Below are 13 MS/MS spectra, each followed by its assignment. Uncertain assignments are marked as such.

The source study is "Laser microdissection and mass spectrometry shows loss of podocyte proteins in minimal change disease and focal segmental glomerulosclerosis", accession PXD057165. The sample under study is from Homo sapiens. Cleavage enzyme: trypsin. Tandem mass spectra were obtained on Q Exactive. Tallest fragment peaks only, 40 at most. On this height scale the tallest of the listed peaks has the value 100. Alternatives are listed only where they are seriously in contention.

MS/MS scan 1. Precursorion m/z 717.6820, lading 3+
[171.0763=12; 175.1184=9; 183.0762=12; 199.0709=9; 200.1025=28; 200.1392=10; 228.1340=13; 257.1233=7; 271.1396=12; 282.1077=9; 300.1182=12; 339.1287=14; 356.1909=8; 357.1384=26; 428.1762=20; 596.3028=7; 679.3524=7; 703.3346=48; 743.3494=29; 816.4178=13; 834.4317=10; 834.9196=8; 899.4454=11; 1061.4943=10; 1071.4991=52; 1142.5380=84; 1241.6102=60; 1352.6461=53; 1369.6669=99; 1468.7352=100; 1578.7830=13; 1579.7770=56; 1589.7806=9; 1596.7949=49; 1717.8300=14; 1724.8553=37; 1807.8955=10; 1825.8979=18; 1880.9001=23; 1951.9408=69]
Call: AQAYQTGK(me)DISTNYYASQK - 0.30; AQAYQTGKD(me)ISTNYYASQK - 0.05
Identified fragments under the best match: 183.0762 = b2-NH3, 200.1025 = b2, 271.1396 = b3, 596.3028 = y5, 1061.4943 = y9, 1589.7806 = y14, 1717.8300 = y15, 1880.9001 = y16, 1951.9408 = y17

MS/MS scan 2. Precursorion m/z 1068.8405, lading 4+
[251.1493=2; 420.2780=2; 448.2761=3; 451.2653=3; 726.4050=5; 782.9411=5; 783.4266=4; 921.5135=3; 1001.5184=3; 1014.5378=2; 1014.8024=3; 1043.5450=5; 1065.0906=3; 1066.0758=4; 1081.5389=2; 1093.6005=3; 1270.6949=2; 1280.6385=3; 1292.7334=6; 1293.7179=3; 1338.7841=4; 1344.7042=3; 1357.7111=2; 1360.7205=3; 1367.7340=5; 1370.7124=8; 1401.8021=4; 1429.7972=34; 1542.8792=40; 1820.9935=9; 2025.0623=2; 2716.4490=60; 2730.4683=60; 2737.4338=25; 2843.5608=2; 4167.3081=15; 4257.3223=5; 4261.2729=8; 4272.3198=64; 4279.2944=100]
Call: LLSHC(cam)LLVTLAAHLPAEFTPAVHASLDK(me)FLASVSTVLTSK - 0.25; LLSHC(cam)LLVTLAAHLPAE(me)FTPAVHASLDKFLASVSTVLTSK - 0.05; LLSHC(cam)LLVTLAAHLPAEFTPAVHASLD(me)KFLASVSTVLTSK - 0.05
Identified fragments under the best match: 448.2761 = y4, 451.2653 = b4, 1292.7334 = b12, 1401.8021 = a13, 1429.7972 = b13, 1542.8792 = b14, 2730.4683 = y26, 2843.5608 = y27, 4272.3198 = parent

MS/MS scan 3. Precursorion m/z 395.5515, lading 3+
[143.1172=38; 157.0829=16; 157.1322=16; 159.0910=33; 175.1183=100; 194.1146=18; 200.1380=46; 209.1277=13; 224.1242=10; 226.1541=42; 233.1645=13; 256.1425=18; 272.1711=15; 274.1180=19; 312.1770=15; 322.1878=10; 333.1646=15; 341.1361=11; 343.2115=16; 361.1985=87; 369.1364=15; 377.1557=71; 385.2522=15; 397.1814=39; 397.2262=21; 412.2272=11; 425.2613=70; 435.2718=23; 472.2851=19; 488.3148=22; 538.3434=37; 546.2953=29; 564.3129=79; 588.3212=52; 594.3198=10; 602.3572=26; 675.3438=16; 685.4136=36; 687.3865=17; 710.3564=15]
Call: KPWPSGGLWR at M+1 - 0.98
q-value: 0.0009
Protein match: Papilin (PAPLN, O95428)
Protein positions: 850-859
Order not shown by the fragments: K1-P2
Identified fragments: 159.0910 = immonium W, 175.1183 = y1, 209.1277 = b2-NH3, 226.1541 = b2, 361.1985 = y2, 412.2272 = b3, 588.3212 = y5, 675.3438 = y6, 710.3564 = b7

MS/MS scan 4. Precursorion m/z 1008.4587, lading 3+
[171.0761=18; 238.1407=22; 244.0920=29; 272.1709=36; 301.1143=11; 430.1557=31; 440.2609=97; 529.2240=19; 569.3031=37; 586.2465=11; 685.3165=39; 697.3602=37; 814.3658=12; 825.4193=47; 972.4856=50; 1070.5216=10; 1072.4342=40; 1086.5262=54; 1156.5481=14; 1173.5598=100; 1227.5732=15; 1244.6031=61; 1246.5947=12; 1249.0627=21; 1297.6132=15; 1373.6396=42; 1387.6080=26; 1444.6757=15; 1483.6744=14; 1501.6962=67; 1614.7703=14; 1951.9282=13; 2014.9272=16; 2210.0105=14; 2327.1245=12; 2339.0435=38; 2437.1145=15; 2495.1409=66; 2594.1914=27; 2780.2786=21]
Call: no reliable match

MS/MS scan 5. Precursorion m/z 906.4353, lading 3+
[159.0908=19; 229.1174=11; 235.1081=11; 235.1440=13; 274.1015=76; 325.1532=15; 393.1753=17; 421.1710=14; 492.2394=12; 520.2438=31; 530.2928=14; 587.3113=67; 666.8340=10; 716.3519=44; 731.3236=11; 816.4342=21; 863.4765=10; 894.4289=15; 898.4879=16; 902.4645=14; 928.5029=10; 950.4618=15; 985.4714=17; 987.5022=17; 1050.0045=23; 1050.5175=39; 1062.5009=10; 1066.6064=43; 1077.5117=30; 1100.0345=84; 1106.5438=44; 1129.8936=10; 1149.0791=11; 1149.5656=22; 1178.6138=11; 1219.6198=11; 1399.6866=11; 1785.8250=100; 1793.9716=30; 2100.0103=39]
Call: SADFVVEAIGDDVGTLGFSVEGPSQAK, carrying a sodium ion in place of a proton (+21.982 Da) at an undetermined site - 0.40
Identified fragments: 229.1174 = internal VE, 235.1081 = internal FS, 274.1015 = b3, 393.1753 = a4, 421.1710 = b4, 520.2438 = b5, 530.2928 = y5, 587.3113 = y6, 716.3519 = y7, 902.4645 = y9, 985.4714 = y20++, 1050.0045 = y21++, 1106.5438 = y11, 1149.0791 = y23++, 1219.6198 = y12, 1785.8250 = y18

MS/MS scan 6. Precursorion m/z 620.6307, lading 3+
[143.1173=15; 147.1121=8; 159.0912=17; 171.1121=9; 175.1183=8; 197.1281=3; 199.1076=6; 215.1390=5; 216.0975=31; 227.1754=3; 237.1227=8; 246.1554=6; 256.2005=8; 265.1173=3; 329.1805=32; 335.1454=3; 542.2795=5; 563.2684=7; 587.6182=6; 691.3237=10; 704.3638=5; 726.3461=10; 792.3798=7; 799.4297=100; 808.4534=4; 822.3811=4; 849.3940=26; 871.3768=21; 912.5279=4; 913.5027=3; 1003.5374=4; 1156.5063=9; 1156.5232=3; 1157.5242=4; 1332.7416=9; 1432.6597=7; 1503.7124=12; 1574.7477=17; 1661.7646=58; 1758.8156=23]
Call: unidentified

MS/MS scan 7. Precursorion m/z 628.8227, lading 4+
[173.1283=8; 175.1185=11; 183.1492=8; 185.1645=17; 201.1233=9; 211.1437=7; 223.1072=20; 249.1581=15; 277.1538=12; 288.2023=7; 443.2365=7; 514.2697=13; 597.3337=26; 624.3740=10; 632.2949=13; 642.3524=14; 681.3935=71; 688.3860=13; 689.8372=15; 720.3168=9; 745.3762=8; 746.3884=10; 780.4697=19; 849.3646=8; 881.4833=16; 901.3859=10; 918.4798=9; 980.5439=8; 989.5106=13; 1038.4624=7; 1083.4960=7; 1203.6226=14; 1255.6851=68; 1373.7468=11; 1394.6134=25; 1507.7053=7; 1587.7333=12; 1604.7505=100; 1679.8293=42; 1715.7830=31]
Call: TPK(me)SPVGVQPILNEHTFC(cam)AGMSK - 0.35
Identified fragments: 183.1492 = internal PI-CO, 211.1437 = internal PI, 624.3740 = b6, 681.3935 = b7, 780.4697 = b8, 901.3859 = y8, 1038.4624 = y9, 1394.6134 = y12, 1507.7053 = y13, 1587.7333 = y14-NH3, 1604.7505 = y14, 1715.7830 = y15-NH3

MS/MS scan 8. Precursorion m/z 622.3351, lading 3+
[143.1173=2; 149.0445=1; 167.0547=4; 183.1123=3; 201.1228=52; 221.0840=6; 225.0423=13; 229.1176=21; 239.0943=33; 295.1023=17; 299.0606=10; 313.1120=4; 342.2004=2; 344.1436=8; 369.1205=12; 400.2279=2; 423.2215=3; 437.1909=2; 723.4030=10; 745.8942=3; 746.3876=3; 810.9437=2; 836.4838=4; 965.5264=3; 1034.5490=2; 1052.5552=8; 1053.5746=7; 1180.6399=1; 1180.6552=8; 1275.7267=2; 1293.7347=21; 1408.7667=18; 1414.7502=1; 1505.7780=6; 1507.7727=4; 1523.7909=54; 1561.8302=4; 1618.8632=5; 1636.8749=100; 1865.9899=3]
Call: DLLDDLKSELTGK(me)FEK - 0.80
Identified fragments: 201.1228 = a2, 229.1176 = b2, 342.2004 = b3, 344.1436 = internal LDD, 423.2215 = y3, 723.4030 = y6, 836.4838 = y7, 965.5264 = y8, 1034.5490 = y9-H2O, 1052.5552 = y9, 1180.6552 = y10, 1275.7267 = y11-H2O, 1293.7347 = y11, 1408.7667 = y12, 1505.7780 = y13-H2O, 1523.7909 = y13, 1618.8632 = y14-H2O, 1636.8749 = y14

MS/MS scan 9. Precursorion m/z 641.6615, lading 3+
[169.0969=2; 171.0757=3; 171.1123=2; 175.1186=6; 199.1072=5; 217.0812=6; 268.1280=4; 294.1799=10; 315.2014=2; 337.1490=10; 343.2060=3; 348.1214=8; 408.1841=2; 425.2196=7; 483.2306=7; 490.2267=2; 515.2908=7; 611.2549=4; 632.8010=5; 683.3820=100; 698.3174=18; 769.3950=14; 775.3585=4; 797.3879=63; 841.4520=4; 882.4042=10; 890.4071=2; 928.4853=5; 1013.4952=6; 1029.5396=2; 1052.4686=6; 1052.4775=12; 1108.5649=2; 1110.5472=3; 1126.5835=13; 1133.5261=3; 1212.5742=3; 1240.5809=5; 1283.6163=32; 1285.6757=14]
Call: RGPGN(deam)SQVPTSSAPAATPAR - 0.90
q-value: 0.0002
Protein match: Dendrin (DDN, O94850)
Protein positions: 244-263
Order not shown by the fragments: R1-N5, S6-Q7, S12-A13, P14-A15, A16-T17, P18-A19
Identified fragments: 169.0969 = internal AP, 171.1123 = internal PT-CO, 175.1186 = y1, 199.1072 = internal PT, 343.2060 = y3, 483.2306 = b5, 515.2908 = y5, 683.3820 = y7, 698.3174 = b7, 769.3950 = a8, 797.3879 = b8, 841.4520 = y9, 928.4853 = y10, 1029.5396 = y11, 1108.5649 = y12-H2O, 1126.5835 = y12, 1240.5809 = b13

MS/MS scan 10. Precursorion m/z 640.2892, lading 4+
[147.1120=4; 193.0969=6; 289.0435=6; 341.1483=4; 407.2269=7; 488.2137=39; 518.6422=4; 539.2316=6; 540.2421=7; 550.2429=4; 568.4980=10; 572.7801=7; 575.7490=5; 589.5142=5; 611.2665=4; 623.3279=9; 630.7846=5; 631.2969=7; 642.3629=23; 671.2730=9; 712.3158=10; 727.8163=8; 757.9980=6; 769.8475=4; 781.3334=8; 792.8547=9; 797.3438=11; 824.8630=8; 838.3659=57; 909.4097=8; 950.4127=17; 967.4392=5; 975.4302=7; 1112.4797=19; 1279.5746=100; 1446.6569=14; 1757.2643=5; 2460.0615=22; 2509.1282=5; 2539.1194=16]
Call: VSTHDQELGHLNN(deam)HHGGSSSSGGSR - 0.65; VSTHDQELGHLN(deam)NHHGGSSSSGGSR - 0.25
Protein match: EMILIN-1 (EMILIN1, Q9Y6C2)
Protein positions: 251-275
Identified fragments under the best match: 488.2137 = y11++, 540.2421 = b5, 550.2429 = y17+++, 568.4980 = y22++++, 671.2730 = y14++, 727.8163 = y15++, 781.3334 = y9, 797.3438 = b7, 824.8630 = y17++, 838.3659 = y10, 909.4097 = b17-NH3++, 950.4127 = b9-NH3, 967.4392 = b9, 975.4302 = y11, 1112.4797 = y12, 1279.5746 = parent++, 1446.6569 = b13

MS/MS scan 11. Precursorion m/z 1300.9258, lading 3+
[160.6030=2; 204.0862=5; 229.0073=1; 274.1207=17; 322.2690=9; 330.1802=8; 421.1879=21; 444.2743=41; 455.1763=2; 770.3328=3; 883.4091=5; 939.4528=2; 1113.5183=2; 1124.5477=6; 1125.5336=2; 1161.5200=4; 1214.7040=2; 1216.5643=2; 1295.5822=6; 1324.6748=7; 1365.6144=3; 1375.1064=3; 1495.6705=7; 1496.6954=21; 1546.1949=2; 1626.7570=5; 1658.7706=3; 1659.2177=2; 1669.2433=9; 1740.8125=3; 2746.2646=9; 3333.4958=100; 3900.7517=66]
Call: LC(cam)FFPFVEN(deam)GHSESSGQTHLEGDTVQIIC(cam)NTGYR - 0.35
Identified fragments: 274.1207 = b2, 421.1879 = b3, 455.1763 = internal C(cam)FF, 770.3328 = y6, 883.4091 = y7, 1124.5477 = y9, 1324.6748 = y11, 1495.6705 = y27++, 1496.6954 = y13, 1658.7706 = y30-NH3++, 1740.8125 = y31++, 2746.2646 = y25, 3333.4958 = y30, 3900.7517 = parent

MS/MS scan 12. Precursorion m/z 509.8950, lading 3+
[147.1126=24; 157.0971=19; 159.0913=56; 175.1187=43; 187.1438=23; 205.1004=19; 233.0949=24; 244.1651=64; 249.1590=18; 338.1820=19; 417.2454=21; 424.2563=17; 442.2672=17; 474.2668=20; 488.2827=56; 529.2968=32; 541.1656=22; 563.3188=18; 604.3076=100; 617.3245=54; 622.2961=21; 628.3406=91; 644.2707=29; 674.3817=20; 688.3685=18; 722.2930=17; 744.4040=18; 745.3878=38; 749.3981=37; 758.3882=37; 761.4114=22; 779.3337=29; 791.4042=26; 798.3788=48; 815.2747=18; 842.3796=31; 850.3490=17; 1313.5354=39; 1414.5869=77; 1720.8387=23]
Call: ITC(cam)TEEGWSPTPK with a sodium ion in place of a proton (+21.982 Da) (unlocalised) - 0.90
Identified fragments: 147.1126 = y1, 159.0913 = immonium W, 187.1438 = a2, 244.1651 = y2, 424.2563 = y4-H2O, 442.2672 = y4, 529.2968 = y5, 1313.5354 = y11, 1414.5869 = y12

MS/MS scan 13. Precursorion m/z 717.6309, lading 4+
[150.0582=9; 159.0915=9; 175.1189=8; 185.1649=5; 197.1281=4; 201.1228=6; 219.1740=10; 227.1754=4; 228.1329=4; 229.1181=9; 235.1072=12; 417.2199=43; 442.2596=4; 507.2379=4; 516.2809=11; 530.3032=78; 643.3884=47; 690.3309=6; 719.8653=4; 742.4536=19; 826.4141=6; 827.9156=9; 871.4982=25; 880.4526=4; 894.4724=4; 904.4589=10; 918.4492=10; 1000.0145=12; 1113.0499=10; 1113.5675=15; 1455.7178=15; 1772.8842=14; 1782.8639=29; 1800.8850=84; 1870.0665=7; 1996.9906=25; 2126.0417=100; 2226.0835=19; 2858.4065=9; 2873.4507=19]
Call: YAFLLHGYQPAH(cam)PTFPVEVLINAGR - 0.20; YAFLLH(cam)GYQPAHPTFPVEVLINAGR - 0.20
Identified fragments under the best match: 175.1189 = y1, 197.1281 = internal PV, 201.1228 = internal VE-CO, 227.1754 = internal LL, 228.1329 = internal IN, 229.1181 = internal VE, 235.1072 = b2, 417.2199 = y4, 530.3032 = y5, 643.3884 = y6, 742.4536 = y7, 871.4982 = y8, 1113.0499 = b19++, 1455.7178 = b12, 1772.8842 = a15, 1782.8639 = b15-H2O, 1800.8850 = b15, 1996.9906 = b17, 2126.0417 = b18